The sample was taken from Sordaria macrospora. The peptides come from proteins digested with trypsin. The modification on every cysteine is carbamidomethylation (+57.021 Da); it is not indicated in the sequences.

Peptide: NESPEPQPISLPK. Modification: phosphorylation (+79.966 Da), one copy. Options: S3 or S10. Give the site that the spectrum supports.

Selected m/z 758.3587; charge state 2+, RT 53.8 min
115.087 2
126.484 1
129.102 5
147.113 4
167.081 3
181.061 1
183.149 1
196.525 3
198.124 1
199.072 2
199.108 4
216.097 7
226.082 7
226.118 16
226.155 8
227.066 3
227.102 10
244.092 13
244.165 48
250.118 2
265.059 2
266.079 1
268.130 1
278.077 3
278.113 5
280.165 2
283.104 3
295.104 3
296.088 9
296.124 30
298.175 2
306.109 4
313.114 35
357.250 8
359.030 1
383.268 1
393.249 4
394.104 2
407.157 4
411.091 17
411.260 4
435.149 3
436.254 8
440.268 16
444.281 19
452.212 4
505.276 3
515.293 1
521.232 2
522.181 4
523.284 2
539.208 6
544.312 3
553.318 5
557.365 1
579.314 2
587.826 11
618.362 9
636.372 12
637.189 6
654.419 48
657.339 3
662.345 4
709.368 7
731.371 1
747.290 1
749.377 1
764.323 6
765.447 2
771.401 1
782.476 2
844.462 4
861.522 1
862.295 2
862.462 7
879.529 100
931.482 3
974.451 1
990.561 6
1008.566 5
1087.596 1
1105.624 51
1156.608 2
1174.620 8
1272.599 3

Position of the modification: S3. Written out: NES(+79.97)PEPQPISLPK. The evidence from y6+ at 654.419, y8+ at 879.529 and y10+ at 1105.624 fits S3 and not S10.

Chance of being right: 0.99
Identified fragments: y1-H2O+ 129.102 | y1+ 147.113 | int. PQ-CO 198.124 | int. PE-CO 199.108 | a2+ 216.097 | b2-H2O+ 226.082 | int. PQ 226.118 | y2-H2O+ 226.155 | b2-NH3+ 227.066 | int. PE 227.102 | b2+ 244.092 | y2+ 244.165 | int. S(+79.97)P 265.059 | int. PIS-H2O 280.165 | int. PIS 298.175 | b3-H3PO4+ 313.114 | y3+ 357.250 | int. ES(+79.97)P 394.104 | b3+ 411.091 | int. PISL 411.260 | int. PQPI 436.254 | y8++ 440.268 | y4+ 444.281 | int. PEPQ 452.212 | int. PQPIS 523.284 | b5-H3PO4+ 539.208 | y10-H2O++ 544.312 | y10++ 553.318 | y5+ 557.365 | y11-H3PO4++ 587.826 | int. PQPISL 636.372 | b5+ 637.189 | y6+ 654.419 | int. PEPQPI 662.345 | precursor-H3PO4++ 709.368 | b7-H3PO4+ 764.323 | y7-NH3+ 765.447 | y7+ 782.476 | y8-H2O+ 861.522 | b7+ 862.295 | y8+ 879.529 | b9-H3PO4+ 974.451 | y9-H2O+ 990.561 | y9+ 1008.566 | y10+ 1105.624